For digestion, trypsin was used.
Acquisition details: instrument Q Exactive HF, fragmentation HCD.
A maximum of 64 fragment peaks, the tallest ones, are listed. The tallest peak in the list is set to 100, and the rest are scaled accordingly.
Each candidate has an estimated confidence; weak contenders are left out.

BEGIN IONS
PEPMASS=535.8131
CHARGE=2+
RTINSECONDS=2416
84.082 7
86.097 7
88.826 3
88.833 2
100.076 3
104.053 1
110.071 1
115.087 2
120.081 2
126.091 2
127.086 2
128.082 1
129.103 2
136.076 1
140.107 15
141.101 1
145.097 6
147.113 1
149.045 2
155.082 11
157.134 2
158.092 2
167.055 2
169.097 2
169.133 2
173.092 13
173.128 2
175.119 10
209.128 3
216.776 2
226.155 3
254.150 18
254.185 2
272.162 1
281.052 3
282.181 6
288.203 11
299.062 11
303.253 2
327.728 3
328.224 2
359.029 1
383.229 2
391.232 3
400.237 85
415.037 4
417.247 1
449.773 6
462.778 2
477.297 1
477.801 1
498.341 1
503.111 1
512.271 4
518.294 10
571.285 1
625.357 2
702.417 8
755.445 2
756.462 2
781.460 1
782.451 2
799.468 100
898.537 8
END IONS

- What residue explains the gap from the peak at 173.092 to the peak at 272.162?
  Here the gap is 99.070, a match for valine (V) with its residue mass of 99.068.

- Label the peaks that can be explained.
  175.119 (y1), 288.203 (y2), 417.247 (y3), 518.294 (y4), 702.417 (y5), 799.468 (y6), 400.237 (y6^2), 898.537 (y7), 449.773 (y7^2), 173.092 (b2), 272.162 (b3), 158.092 (y1-17), 781.460 (y6-18), 391.232 (y6-18^2), 155.082 (b2-18), 254.150 (b3-18), 145.097 (a2), 254.185 (int(PK(prop)-28)), 282.181 (int(PK(prop))), 383.229 (int(PK(prop)T)), 512.271 (int(PK(prop)TE)), 625.357 (int(PK(prop)TEI)), 86.097 (imm(L/I))

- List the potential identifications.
  ATVPK(prop)TEIR [0.90]

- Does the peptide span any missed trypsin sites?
  Zero.

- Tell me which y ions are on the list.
  y1, y2, y3, y4, y5, y6 and y7.

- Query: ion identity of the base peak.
  The ion y6 gives the peak at m/z 799.468; it corresponds to the last 6 residues (PKTEIR), charge 1+.

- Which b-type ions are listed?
  b2 and b3.